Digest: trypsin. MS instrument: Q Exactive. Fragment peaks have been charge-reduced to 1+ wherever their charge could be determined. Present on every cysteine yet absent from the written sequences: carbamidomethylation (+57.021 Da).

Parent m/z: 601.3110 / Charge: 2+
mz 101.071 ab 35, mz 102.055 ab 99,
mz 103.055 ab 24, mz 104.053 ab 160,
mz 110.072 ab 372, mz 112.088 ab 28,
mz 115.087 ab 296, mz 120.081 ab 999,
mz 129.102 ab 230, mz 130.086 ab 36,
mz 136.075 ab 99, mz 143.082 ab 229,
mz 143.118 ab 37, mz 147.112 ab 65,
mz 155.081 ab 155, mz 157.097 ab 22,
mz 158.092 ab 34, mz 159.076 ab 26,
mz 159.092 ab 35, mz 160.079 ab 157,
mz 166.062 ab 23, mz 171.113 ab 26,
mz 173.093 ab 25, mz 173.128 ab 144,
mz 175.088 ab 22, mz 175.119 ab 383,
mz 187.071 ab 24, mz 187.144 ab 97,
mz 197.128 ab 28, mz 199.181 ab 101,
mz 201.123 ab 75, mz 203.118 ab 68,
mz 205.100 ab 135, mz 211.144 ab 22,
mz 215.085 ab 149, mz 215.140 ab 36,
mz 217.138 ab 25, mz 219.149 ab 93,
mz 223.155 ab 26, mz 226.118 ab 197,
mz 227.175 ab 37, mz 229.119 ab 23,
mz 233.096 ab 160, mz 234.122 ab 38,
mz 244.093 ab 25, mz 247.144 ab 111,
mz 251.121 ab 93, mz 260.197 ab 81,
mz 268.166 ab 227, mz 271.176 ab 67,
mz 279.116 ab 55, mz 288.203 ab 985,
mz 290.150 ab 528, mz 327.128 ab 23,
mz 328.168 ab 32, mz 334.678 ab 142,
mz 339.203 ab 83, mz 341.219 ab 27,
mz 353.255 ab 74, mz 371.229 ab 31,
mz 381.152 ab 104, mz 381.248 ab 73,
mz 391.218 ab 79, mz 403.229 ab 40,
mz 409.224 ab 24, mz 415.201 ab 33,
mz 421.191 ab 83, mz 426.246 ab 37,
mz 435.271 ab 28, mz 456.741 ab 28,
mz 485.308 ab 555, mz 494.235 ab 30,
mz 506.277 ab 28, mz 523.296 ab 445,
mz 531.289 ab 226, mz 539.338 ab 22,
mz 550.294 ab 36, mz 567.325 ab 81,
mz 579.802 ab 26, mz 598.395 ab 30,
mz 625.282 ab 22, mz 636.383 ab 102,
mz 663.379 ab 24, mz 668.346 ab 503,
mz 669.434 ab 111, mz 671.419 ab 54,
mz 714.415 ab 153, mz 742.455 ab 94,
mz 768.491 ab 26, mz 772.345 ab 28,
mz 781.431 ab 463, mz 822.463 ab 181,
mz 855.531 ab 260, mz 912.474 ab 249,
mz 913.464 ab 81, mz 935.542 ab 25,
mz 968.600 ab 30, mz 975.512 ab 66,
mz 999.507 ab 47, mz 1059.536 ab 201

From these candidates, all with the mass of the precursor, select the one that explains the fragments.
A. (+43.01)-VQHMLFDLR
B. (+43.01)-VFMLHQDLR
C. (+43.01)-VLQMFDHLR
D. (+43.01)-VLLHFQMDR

Choice B, (+43.01)-VFMLHQDLR. Looking at matched b and y ions, we get 7 for A, 14 for B, 4 for C and 9 for D.

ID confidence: 0.85
Assigned peaks:
175.119: y1
288.203: y2
403.229: y3
531.289: y4
668.346: y5
334.678: y5²⁺
781.431: y6
391.218: y6²⁺
912.474: y7
456.741: y7²⁺
1059.536: y8
143.082: b1
290.150: b2
421.191: b3
158.092: y1-NH3
271.176: y2-NH3
115.087: a1
201.123: int(DL-CO)
229.119: int(DL)
244.093: int(QD)
251.121: int(FM-CO)
279.116: int(FM)
381.152: int(HQD)
494.235: int(LHQD)
101.071: immonium Q
104.053: immonium M
110.072: immonium H
112.088: immonium R-NH3
120.081: immonium F